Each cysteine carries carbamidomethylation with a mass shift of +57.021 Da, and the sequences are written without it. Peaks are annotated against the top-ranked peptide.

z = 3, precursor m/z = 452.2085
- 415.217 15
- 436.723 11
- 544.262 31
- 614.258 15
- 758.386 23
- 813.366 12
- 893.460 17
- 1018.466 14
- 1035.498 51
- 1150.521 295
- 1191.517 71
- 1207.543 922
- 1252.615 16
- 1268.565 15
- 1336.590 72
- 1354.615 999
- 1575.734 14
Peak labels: y_3 415.217, y_4 544.262, y_5 758.386, y_6++ 436.723, y_7 1035.498, y_8 1150.521, y_9 1207.543, y_7-NH3 1018.466, p 1354.615
Proposed peptide: FGDYNK[+86.0368]EMHK 0.90
Chemical formula: C60H87N15O19S
Calculated mass: 1353.6023 Da
Precursor mass error: +1.0 ppm
Intensity explained: 91%
Bond coverage: 7 of 9
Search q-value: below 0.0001
Source protein: Ezrin (Ezr, P26040)
Protein positions: 134-143
Neutral mass: 1353.604 Da

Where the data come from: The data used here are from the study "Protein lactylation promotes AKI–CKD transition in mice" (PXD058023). The sample analysed here came from Mus musculus. Sample conditions: material: kidney. Digestion protease: trypsin. Tandem mass spectra were obtained on timsTOF Pro. The peak lists were processed by MaxQuant, which moves fragments of known charge to their 1+ m/z.